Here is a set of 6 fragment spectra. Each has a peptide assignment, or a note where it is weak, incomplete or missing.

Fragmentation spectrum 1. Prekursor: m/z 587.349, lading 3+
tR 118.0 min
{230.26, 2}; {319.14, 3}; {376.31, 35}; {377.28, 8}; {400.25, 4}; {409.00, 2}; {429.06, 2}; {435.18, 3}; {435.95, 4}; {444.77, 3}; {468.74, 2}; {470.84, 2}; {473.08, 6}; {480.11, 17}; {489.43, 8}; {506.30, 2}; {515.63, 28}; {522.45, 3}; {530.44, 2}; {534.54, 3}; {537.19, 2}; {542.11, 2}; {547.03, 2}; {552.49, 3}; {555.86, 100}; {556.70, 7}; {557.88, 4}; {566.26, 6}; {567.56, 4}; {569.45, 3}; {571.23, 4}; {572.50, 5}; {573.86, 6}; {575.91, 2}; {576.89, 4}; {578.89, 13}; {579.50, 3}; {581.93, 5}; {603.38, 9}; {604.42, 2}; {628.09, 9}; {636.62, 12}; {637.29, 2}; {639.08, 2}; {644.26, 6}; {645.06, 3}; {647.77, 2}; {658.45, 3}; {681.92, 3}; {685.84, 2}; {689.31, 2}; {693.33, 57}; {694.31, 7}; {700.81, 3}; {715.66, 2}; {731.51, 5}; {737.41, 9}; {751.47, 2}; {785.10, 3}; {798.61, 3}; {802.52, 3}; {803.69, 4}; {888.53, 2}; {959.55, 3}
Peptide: [TMT6plex]-ASIDVTAAAQNIK[TMT6plex] - 90%
Modified residues: a TMT 6/10/11-plex tag on the N-terminus and a TMT 6/10/11-plex tag on K13 | Neutral mass: 1759.025 Da | Order not fixed by the main ion series: A1-A8
Fragment ions: {"376.31": "y1", "377.28": "y1 isotope", "480.11": "b8 2+", "489.43": "y2", "515.63": "b9 2+", "603.38": "y3", "604.42": "y3 isotope", "636.62": "b11 2+", "693.33": "b12 2+", "731.51": "y4", "802.52": "y5"}

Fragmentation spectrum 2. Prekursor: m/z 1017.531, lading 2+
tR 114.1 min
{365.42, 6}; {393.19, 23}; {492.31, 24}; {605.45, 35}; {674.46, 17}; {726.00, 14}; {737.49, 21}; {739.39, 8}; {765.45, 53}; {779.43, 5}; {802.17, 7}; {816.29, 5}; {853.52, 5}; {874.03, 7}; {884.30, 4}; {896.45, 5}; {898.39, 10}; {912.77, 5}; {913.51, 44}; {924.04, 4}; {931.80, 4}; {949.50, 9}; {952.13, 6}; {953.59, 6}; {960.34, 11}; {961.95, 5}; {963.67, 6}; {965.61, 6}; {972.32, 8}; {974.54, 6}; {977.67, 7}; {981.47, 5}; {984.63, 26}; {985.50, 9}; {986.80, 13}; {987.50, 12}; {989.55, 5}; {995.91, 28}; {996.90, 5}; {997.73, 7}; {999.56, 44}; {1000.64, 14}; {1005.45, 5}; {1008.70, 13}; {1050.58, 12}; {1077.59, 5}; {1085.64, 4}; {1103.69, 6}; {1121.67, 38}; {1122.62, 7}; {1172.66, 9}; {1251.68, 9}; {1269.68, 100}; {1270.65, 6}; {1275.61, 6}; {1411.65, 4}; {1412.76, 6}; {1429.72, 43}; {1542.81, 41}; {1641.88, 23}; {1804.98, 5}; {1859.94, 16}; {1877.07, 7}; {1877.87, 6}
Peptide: [TMT6plex]-YVLC[Carbamidomethyl]PSTAPGPTLSADR - 99%
Modified residues: a TMT 6/10/11-plex tag on the N-terminus and carbamidomethylation on C4 | Protein match: Tyrosine-protein kinase receptor UFO (Axl, Q00993) | Location: 860-876 | Species: Mus musculus | Neutral mass: 2033.047 Da | Order not fixed by the main ion series: P9-G10, P11-D16
Fragment ions: {"365.42": "a1", "393.19": "b1", "492.31": "b2", "605.45": "b3", "737.49": "a4", "765.45": "b4", "896.45": "y9-NH3", "913.51": "y9", "949.50": "b6", "984.63": "y10", "985.50": "y10 isotope", "1008.70": "parent-H2O 2+", "1050.58": "b7", "1085.64": "y11", "1103.69": "b8-H2O", "1121.67": "b8", "1122.62": "b8 isotope", "1172.66": "y12", "1251.68": "y13-H2O", "1269.68": "y13", "1270.65": "y13 isotope", "1275.61": "b10", "1411.65": "y14-H2O", "1412.76": "y14-NH3", "1429.72": "y14", "1542.81": "y15", "1641.88": "y16", "1859.94": "b16"}

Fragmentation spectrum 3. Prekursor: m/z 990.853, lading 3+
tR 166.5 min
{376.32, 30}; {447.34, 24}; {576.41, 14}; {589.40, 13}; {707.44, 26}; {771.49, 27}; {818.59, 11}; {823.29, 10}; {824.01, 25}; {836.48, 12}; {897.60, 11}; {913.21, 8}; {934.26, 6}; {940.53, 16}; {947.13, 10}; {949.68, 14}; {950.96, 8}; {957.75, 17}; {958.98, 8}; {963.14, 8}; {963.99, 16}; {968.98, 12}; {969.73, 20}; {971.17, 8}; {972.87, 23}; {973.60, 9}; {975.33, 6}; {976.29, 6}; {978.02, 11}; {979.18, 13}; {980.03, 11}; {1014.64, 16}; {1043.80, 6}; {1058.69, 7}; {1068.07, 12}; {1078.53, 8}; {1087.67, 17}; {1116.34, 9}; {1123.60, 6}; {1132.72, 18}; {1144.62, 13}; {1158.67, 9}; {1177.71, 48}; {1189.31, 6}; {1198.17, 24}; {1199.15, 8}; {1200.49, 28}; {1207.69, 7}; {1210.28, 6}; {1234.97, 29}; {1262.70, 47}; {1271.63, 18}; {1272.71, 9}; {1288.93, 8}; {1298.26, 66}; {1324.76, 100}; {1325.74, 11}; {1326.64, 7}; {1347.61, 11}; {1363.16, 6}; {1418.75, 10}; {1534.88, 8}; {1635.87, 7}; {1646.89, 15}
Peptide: [TMT6plex]-SELLVDQYFPLTQEELEMEAK[TMT6plex] - 99%
Modified residues: a TMT 6/10/11-plex tag on the N-terminus and a TMT 6/10/11-plex tag on K21 | Protein match: Perilipin-2 (Plin2, P43883) | Location: 181-201 | Species: Mus musculus | Neutral mass: 2969.537 Da | Order not fixed by the main ion series: S1-V5, D6-Q7, P10-L11
Fragment ions: {"376.32": "y1", "447.34": "y2", "576.41": "y3", "589.40": "b8 2+", "707.44": "y4", "771.49": "b5", "818.59": "b12 2+", "824.01": "y12 2+", "836.48": "y5", "897.60": "y13 2+", "947.13": "b14 2+", "949.68": "y6", "979.18": "y14 2+", "1014.64": "b7", "1068.07": "b16 2+", "1078.53": "y7", "1123.60": "b17-H2O 2+", "1132.72": "b17 2+", "1177.71": "b8", "1189.31": "b18-H2O 2+", "1207.69": "y8", "1262.70": "b19 2+", "1298.26": "b20 2+", "1324.76": "b9", "1325.74": "b9 isotope", "1418.75": "y10-H2O", "1534.88": "b11", "1635.87": "b12", "1646.89": "y12"}

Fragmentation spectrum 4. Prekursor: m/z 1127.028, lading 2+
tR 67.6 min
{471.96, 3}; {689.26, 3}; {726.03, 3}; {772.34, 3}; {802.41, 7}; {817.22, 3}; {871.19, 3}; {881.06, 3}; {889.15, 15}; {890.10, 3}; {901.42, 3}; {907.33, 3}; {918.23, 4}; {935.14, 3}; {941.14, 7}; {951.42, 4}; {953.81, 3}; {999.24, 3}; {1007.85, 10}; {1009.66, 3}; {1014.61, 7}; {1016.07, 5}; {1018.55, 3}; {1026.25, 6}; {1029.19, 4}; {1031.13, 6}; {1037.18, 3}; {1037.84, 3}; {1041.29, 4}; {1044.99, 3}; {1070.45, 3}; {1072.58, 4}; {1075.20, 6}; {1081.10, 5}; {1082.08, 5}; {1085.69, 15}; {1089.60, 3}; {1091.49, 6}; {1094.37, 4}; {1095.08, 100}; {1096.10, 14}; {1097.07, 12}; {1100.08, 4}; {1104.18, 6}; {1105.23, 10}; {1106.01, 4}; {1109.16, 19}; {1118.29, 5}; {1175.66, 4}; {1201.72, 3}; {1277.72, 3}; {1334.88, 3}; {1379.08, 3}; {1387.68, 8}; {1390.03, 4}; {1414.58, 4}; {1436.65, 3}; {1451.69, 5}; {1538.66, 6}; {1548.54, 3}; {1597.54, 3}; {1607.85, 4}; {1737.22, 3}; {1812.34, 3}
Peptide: [TMT6plex]-SELQDM[Oxidation]EAQQVSEAESAR - 60%
Neutral mass: 2252.041 Da
Fragment ions: {"802.41": "b5", "1175.66": "y11", "1277.72": "b9", "1387.68": "b10-H2O", "1451.69": "y13", "1548.54": "y14-H2O"}

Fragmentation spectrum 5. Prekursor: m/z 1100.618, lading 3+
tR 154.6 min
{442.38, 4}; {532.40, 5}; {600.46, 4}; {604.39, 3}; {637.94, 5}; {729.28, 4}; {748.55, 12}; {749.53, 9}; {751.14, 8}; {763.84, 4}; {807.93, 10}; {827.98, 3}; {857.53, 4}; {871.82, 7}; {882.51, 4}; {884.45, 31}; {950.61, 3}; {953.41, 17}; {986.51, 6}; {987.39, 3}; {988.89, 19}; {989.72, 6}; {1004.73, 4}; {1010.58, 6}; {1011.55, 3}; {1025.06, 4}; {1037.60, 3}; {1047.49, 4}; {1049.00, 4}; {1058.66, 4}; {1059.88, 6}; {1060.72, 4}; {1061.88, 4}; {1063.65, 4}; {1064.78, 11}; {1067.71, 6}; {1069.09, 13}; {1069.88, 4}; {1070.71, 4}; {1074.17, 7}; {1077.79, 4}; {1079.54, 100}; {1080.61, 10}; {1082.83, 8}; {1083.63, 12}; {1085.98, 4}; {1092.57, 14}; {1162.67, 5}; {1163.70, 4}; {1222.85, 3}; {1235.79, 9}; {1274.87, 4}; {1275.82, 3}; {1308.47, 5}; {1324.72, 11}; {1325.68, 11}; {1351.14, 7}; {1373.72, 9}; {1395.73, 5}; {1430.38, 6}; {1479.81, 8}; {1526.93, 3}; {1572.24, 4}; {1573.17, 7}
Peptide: [TMT6plex]-IVIFQSK[TMT6plex]PEIQYAPQLEQEPTNLR - 99%
Modified residues: a TMT 6/10/11-plex tag on the N-terminus and a TMT 6/10/11-plex tag on K7 | Protein match: Transmembrane protein 59 (Tmem59, Q9QY73) | Location: 177-200 | Species: Mus musculus | Neutral mass: 3298.832 Da | Order not fixed by the main ion series: I1-V2, F4-Q5, S6-K7, P8-E9, Q11-Y12, P14-L16, P20-R24
Fragment ions: {"442.38": "b2", "600.46": "y5", "637.94": "b7 2+", "729.28": "y6", "751.14": "b9 2+", "807.93": "b10 2+", "857.53": "y7", "953.41": "b12 2+", "986.51": "y8", "987.39": "y8 isotope", "988.89": "b13 2+", "1092.57": "b15-H2O 2+ or b15-NH3 2+", "1235.79": "y19 2+", "1274.87": "b7", "1275.82": "b7 isotope", "1324.72": "y11", "1325.68": "y11 isotope", "1373.72": "y21 2+", "1395.73": "y12"}

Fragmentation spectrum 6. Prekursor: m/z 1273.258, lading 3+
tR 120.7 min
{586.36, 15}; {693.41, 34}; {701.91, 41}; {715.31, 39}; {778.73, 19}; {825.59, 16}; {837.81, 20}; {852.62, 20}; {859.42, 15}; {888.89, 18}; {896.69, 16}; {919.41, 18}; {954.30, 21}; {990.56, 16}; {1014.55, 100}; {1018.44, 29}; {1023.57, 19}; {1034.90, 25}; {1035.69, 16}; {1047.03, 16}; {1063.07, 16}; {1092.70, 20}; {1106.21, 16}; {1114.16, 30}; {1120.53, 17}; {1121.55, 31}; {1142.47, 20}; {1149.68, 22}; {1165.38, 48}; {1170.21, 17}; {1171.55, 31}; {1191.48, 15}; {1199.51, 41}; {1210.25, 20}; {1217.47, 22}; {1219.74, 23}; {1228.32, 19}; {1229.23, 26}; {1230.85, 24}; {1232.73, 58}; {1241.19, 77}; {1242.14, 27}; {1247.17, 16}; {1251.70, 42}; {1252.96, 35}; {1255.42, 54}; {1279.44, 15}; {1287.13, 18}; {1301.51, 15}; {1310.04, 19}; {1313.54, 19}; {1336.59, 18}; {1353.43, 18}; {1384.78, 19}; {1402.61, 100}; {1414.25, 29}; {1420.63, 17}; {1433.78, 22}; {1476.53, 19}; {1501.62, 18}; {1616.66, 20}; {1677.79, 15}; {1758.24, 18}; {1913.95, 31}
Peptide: [TMT6plex]-GGEELDGFEGEASSTSMISGASSPYQPTTEPVSQR - 90%
Modified residues: a TMT 6/10/11-plex tag on the N-terminus | Protein match: CKLF-like MARVEL transmembrane domain-containing protein 4 (Cmtm4, Q8CJ61) | Location: 3-37 | Species: Mus musculus | Neutral mass: 3816.752 Da | Order not fixed by the main ion series: G1-A12, S13-S16, S19-A21, P24-Y25, P27-T28, T29-E30, P31-S33, Q34-R35
Fragment ions: {"586.36": "y5", "701.91": "y12 2+", "715.31": "y6 or b5", "859.42": "a7", "896.69": "y17 2+", "1014.55": "y9", "1018.44": "y19 2+", "1121.55": "b21 2+", "1142.47": "y10", "1165.38": "b22 2+", "1199.51": "y23 2+", "1402.61": "y12 or b26 2+", "1420.63": "b12", "1501.62": "b28 2+", "1616.66": "b30 2+", "1677.79": "b15-H2O", "1758.24": "b33 2+", "1913.95": "b17"}

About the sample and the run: The sample analysed here came from Mus musculus. Sample details: strain: NIH3T3; material: cell lysate; extract: biotinylated 20(S)-hydroxycholesterol probe pulldown; method: TMT6plex labelling, real-time search. The peptides come from proteins digested with trypsin. Precursors were fragmented using CID. Expect fragment mass errors of up to 0.5 m/z.